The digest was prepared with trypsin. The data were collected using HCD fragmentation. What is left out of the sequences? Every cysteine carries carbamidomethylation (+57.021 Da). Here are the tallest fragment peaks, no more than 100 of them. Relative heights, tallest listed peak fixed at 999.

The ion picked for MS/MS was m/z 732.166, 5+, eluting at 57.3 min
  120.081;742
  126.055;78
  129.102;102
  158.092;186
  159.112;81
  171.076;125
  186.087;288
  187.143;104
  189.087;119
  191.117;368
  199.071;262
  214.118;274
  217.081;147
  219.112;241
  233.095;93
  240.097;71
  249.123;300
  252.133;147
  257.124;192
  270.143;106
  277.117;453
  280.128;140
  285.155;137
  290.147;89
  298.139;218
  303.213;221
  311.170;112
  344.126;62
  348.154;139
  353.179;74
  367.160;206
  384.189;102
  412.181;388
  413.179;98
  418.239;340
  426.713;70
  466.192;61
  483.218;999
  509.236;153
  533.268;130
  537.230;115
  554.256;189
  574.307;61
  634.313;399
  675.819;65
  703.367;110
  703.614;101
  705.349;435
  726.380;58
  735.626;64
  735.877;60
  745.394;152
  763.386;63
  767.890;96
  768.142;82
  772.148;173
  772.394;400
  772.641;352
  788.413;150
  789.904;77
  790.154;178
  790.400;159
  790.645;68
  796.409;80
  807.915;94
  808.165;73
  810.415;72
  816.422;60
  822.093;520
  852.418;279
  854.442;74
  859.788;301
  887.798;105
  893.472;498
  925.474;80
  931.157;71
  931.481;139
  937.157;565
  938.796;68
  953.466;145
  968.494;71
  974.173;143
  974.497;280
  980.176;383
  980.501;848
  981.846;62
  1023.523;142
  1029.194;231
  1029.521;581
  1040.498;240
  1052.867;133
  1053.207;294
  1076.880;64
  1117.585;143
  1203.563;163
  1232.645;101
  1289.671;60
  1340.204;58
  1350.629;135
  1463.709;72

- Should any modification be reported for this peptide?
  No.

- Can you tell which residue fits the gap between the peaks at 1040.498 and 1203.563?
  Gap: 163.065 | Match: tyrosine (Y) | Residue mass: 163.063

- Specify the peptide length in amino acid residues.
  32 residues in total.

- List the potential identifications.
  #1 ESVNAAFEMTLTEGSKLEKKLFYSTFATDDRK [99%]

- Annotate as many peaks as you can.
  - imm F, 120.081
- y(1)-18, 129.102
- int(NA-28), 158.092
- int(NA), 186.087
- a(2), 189.087
- int(AF-28), 191.117
- b(2)-18, 199.071
- int(VN), 214.118
- b(2), 217.081
- int(AF), 219.112
- int(MT), 233.095
- int(TF), 249.123
- int(NAA), 257.124
- int(FE), 277.117
- int(VNA), 285.155
- int(AAF), 290.147
- b(3)-18, 298.139
- y(2), 303.213
- int(AFE), 348.154
- y(6)^2, 353.179
- b(4)-18, 412.181
- y(3), 418.239
- y(7)^2, 426.713
- b(5)-18, 483.218
- y(4), 533.268
- b(6)-18, 554.256
- y(5), 634.313
- y(11)^2, 675.819
- y(6), 705.349
- y(19)^3, 745.394
- y(20)^3, 788.413
- y(13)^2, 796.409
- y(21)^3, 822.093
- y(7), 852.418
- y(22)^3, 859.788
- y(23)^3, 893.472
- y(24)^3, 937.157
- y(8), 953.466
- y(26)^3, 1029.194
- y(26)^3 iso1, 1029.521
- y(9), 1040.498
- y(27)^3, 1052.867
- y(27)^3 iso1, 1053.207
- y(19)^2, 1117.585
- y(10), 1203.563
- y(21)^2, 1232.645
- y(11), 1350.629
- y(12), 1463.709

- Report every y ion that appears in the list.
  y2, y3, y4, y5, y6, y7, y8, y9, y10, y11, y12, y13, y19, y20, y21, y22, y23, y24, y26 and y27.

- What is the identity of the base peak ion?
  Ion: b(5)-18. m/z: 483.218. Corresponds to the first 5 residues (ESVNA), charge 1+ after loss of water.